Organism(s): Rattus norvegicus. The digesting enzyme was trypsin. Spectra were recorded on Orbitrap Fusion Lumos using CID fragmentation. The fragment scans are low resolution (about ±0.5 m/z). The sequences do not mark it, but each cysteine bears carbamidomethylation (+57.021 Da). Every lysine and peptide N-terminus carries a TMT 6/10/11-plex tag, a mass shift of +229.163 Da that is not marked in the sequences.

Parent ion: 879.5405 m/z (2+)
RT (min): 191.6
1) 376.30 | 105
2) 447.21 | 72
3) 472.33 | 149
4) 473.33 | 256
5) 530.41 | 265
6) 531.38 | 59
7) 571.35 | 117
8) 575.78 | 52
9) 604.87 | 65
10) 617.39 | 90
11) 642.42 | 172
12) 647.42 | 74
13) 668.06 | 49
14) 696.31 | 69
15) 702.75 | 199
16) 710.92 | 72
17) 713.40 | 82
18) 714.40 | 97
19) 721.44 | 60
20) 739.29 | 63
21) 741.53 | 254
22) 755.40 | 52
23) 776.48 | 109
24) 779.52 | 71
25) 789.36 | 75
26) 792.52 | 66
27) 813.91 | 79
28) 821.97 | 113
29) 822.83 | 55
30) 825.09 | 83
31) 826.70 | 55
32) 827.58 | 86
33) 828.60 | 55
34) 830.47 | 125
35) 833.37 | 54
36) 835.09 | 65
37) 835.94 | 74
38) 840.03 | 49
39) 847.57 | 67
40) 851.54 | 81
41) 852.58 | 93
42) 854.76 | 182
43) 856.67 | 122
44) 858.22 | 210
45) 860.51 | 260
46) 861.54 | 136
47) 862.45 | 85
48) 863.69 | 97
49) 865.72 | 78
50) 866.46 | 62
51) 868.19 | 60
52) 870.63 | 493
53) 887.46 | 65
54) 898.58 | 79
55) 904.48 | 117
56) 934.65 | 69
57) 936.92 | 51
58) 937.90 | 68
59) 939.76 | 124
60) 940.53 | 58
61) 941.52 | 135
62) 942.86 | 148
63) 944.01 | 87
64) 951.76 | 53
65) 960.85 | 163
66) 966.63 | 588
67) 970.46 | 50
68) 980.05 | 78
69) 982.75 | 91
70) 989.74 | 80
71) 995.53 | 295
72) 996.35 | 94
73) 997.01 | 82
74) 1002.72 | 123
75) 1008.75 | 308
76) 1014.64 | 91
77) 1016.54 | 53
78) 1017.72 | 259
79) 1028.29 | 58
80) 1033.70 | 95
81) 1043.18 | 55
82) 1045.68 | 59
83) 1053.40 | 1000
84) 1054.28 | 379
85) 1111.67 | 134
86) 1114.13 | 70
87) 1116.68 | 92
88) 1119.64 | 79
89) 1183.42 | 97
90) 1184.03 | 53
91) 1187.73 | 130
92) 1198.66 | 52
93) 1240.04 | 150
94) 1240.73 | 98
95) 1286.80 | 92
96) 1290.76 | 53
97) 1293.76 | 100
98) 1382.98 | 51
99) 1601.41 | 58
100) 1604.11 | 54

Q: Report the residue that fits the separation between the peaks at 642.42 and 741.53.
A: Between the peaks lies a gap of 99.11, matching valine (V), for which the residue mass is 99.07.

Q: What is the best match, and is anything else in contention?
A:
1. LEVAVLQESIAK, probability 99%

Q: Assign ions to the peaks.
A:
- y_1, 376.30
- y_2, 447.21
- b_2, 472.33
- b_3, 571.35
- b_4, 642.42
- y_4, 647.42
- b_5, 741.53
- y_5, 776.48
- parent-H2O^2, 870.63
- y_6-NH3, 887.46
- y_6, 904.48
- b_7, 982.75
- y_7, 1017.72
- b_8, 1111.67
- y_8, 1116.68
- y_9, 1187.73
- b_9, 1198.66
- y_10, 1286.80
- b_10-H2O, 1293.76
- b_11, 1382.98

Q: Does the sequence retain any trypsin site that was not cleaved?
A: No missed sites.

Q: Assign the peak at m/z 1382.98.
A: Assignment for m/z 1382.98: b_11, i.e. the first 11 residues (LEVAVLQESIA), charge 1+.

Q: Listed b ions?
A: b2, b3, b4, b5, b7, b8, b9 and b11.